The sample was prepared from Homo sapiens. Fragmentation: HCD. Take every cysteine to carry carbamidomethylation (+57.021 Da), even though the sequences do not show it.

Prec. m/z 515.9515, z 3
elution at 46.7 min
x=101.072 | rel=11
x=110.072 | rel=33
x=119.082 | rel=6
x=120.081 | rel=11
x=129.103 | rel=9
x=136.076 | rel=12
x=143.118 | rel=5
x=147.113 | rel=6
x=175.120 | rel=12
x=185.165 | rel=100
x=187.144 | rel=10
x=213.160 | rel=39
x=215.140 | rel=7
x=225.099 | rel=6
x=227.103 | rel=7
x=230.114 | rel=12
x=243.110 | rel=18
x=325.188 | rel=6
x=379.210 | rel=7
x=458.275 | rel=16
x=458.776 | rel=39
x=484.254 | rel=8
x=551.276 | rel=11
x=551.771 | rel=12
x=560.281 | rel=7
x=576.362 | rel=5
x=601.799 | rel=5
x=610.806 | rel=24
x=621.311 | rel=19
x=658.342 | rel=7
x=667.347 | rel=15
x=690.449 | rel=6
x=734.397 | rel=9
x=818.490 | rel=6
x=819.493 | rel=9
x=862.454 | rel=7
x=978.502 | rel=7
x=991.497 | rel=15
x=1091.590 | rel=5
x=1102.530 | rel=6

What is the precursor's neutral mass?
By the relation M = (m/z − 1.00728) × 3, M is 1544.833 Da.

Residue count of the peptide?
13 amino acid residues.

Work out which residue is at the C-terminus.
Residue: serine (S).

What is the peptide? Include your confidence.
1) LVLTQEQLHQLHS [0.99]

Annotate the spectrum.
[(243.110, "y2"), (484.254, "y4"), (621.311, "y5"), (734.397, "y6"), (862.454, "y7"), (991.497, "y8"), (560.281, "y9^2"), (610.806, "y10^2"), (667.347, "y11^2"), (213.160, "b2"), (225.099, "y2-18"), (1102.530, "y9-17"), (551.276, "y9-18^2"), (551.771, "y9-17^2"), (601.799, "y10-18^2"), (658.342, "y11-18^2"), (185.165, "a2"), (187.144, "LT-28 internal"), (215.140, "LT internal"), (230.114, "TQ internal"), (379.210, "QLH internal"), (101.072, "imm. Q"), (110.072, "imm. H")]

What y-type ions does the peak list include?
y2, y4, y5, y6, y7, y8, y9, y10 and y11.

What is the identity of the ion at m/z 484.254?
The annotation at m/z 484.254 is y4, which stands for the last 4 residues (QLHS), charge 1+.